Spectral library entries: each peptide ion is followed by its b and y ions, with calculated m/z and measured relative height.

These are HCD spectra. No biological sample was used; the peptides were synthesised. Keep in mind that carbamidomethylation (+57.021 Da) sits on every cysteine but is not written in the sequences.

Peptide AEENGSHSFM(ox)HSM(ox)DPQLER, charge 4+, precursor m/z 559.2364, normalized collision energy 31
175.119 16 y1
201.087 59 b2
304.162 7 y2
321.682 14 y5²⁺
330.130 2 b3
417.246 16 y3
545.304 4 y4
549.573 12 y13³⁺
564.759 4 y9²⁺
597.591 16 y15³⁺
635.605 28 y16³⁺
642.357 100 y5
678.620 85 y17³⁺
721.634 32 y18³⁺
755.327 21 y12²⁺
757.384 11 y6
796.791 3 b14²⁺
823.856 11 y13²⁺
895.883 9 y15²⁺
904.419 12 y7
991.451 11 y8

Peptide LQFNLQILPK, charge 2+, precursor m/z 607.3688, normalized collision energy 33
147.113 10 y1
242.150 90 b2
244.166 90 y2
356.242 2 y6²⁺
357.250 35 y3
389.218 6 b3
470.334 13 y4
503.261 27 b4
550.827 1 y9²⁺
598.392 16 y5
616.345 33 b5
711.476 17 y6
744.404 5 b6
825.519 29 y7
857.488 4 b7
972.588 100 y8
1100.646 5 y9

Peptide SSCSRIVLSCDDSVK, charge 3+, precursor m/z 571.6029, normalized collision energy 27
147.113 6 y1
175.071 20 b2
246.181 1 y2
289.621 6 b5²⁺
333.213 4 y3
346.163 15 b6²⁺
362.153 4 y6²⁺
395.697 16 b7²⁺
405.669 13 y7²⁺
448.240 5 y4
452.239 9 b8²⁺
462.211 12 y8²⁺
511.745 1 y9²⁺
563.267 15 y5
578.235 15 b5
646.337 2 y11²⁺
689.853 33 y12²⁺
691.319 35 b6
723.298 27 y6
769.869 100 y13²⁺
790.388 42 b7
810.330 78 y7
813.385 18 y14²⁺
903.472 12 b8
923.414 50 y8
990.504 1 b9
1022.482 6 y9

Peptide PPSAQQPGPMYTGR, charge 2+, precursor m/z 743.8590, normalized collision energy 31
175.119 4 y1
195.113 3 b2
232.140 2 y2
282.145 5 b3
333.188 3 y3
353.182 8 b4
481.241 11 b5
496.251 5 y4
609.299 17 b6
695.333 30 y13²⁺
724.345 5 y6
763.373 1 b8
781.366 7 y7
878.419 100 y8
991.467 1 b10
1006.477 16 y9
1134.536 11 y10
1154.530 1 b11
1205.573 8 y11
1292.605 14 y12
1389.658 12 y13

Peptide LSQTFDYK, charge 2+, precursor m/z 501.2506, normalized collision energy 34
147.113 100 y1
201.123 64 b2
310.176 88 y2
425.203 34 y3
572.271 25 y4
673.319 74 y5
801.378 27 y6
888.410 99 y7